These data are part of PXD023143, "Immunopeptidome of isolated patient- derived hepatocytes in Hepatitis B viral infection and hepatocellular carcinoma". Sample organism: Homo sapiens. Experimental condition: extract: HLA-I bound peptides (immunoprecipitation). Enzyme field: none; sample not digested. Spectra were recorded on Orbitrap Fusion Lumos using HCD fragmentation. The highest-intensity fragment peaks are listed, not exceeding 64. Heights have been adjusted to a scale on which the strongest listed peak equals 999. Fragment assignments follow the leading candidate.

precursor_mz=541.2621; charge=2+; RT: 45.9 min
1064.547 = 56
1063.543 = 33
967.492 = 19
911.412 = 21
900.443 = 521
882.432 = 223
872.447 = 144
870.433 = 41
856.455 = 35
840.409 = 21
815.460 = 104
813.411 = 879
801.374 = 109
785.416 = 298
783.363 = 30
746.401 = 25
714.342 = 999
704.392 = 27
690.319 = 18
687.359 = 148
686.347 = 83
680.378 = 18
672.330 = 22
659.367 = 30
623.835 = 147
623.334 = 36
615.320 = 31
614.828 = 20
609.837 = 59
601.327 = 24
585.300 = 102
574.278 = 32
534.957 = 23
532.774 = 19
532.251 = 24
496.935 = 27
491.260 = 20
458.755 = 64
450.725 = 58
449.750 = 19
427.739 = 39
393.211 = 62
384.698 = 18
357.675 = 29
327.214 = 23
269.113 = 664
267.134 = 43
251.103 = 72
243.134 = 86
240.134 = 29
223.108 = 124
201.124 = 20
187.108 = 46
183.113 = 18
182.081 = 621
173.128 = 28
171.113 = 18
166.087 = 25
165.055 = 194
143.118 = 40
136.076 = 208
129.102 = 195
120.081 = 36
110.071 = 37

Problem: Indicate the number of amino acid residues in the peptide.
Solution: 9 residues.

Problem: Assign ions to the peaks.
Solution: y1 182.081 | y2 269.113 | y7 911.412 | b2 171.113 | b3 327.214 | b5 585.300 | b6 714.342 | b6²⁺ 357.675 | b7 813.411 | b8 900.443 | b8²⁺ 450.725 | y2-H2O 251.103 | b8-H2O 882.432 | a2 143.118 | a6 686.347 | a7 785.416 | a8 872.447 | int. VS 187.108 | imm. Y 136.076

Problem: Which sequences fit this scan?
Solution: GIREEEVSY (confidence 99%)

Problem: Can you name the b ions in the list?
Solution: b2, b3, b5, b6, b7 and b8.

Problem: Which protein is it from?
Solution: Exocyst complex component 1 (EXOC1, Q9NV70), residues 792 to 800.

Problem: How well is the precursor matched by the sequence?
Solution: The theoretical m/z is 541.2617, which gives an error of +0.8 ppm.